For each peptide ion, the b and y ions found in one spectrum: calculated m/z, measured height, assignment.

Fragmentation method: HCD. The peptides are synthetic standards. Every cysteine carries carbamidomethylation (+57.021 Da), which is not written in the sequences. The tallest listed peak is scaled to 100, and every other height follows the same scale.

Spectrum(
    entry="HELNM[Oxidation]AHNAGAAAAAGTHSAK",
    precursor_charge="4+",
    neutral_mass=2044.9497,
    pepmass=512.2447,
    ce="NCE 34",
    peaks={336.177: (31, "y_7^2+"), 482.209: (27, "b_8^2+"), 546.238: (58, "b_10^2+"), 581.757: (100, "b_11^2+"), 600.310: (29, "y_6"), 617.275: (90, "b_12^2+"), 652.794: (54, "b_13^2+"), 671.347: (33, "y_7")}
)

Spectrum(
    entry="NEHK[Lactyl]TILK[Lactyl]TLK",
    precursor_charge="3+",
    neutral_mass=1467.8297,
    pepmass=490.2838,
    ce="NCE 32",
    peaks={147.113: (54, "y_1"), 244.093: (9, "b_2"), 260.197: (17, "y_2"), 281.184: (4, "y_4^2+"), 337.726: (17, "y_5^2+"), 341.661: (14, "b_5^2+"), 361.245: (48, "y_3"), 381.152: (8, "b_3"), 394.268: (4, "y_6^2+"), 561.361: (74, "y_4"), 613.379: (9, "y_9^2+"), 674.445: (100, "y_5"), 677.901: (5, "y_10^2+"), 787.529: (35, "y_6"), 888.576: (13, "y_7")}
)

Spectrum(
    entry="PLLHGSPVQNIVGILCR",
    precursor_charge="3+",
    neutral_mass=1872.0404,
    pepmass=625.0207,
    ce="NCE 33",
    peaks={175.119: (12, "y_1"), 211.144: (4, "b_2"), 303.174: (3, "b_6^2+"), 335.150: (4, "y_2"), 351.700: (9, "b_7^2+"), 401.235: (8, "b_8^2+"), 448.234: (15, "y_3"), 461.287: (8, "b_4"), 465.264: (19, "b_9^2+"), 518.309: (3, "b_5"), 522.285: (29, "b_10^2+"), 561.318: (7, "y_4"), 578.827: (4, "b_11^2+"), 605.341: (21, "b_6"), 618.339: (89, "y_5"), 702.393: (3, "b_7"), 717.408: (100, "y_6"), 801.462: (33, "b_8"), 830.492: (11, "y_7"), 929.520: (15, "b_9"), 944.535: (19, "y_8"), 1043.563: (29, "b_10"), 1072.593: (3, "y_9"), 1156.647: (4, "b_11")}
)

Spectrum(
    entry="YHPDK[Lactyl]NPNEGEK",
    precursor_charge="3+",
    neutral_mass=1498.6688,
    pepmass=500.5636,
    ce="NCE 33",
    peaks={147.113: (18, "y_1"), 276.155: (3, "y_2"), 301.130: (100, "b_2"), 333.177: (24, "y_3"), 337.161: (52, "y_6^2+"), 357.166: (4, "b_5^2+"), 414.188: (2, "b_6^2+"), 462.219: (21, "y_4"), 462.714: (1, "b_7^2+"), 513.209: (11, "b_4"), 576.262: (34, "y_5"), 584.257: (1, "b_9^2+"), 600.281: (4, "y_10^2+"), 673.315: (93, "y_6"), 713.325: (29, "b_5"), 787.358: (5, "y_7"), 827.368: (20, "b_6"), 987.474: (1, "y_8"), 1102.501: (2, "y_9")}
)

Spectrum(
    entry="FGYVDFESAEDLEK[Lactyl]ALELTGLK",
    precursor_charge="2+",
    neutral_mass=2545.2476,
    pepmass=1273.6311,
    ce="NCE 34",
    peaks={147.113: (19, "y_1"), 205.097: (23, "b_2"), 260.197: (8, "y_2"), 317.218: (34, "y_3"), 368.160: (100, "b_3"), 418.266: (52, "y_4"), 467.229: (7, "b_4"), 531.350: (51, "y_5"), 582.256: (23, "b_5"), 660.393: (45, "y_6"), 729.324: (6, "b_6"), 773.477: (35, "y_7"), 844.514: (47, "y_8"), 1044.630: (37, "y_9"), 1173.672: (22, "y_10"), 1286.757: (26, "y_11"), 1401.784: (27, "y_12"), 1530.826: (26, "y_13"), 1601.863: (15, "y_14"), 1688.895: (35, "y_15"), 1817.938: (13, "y_16"), 1965.006: (4, "y_17")}
)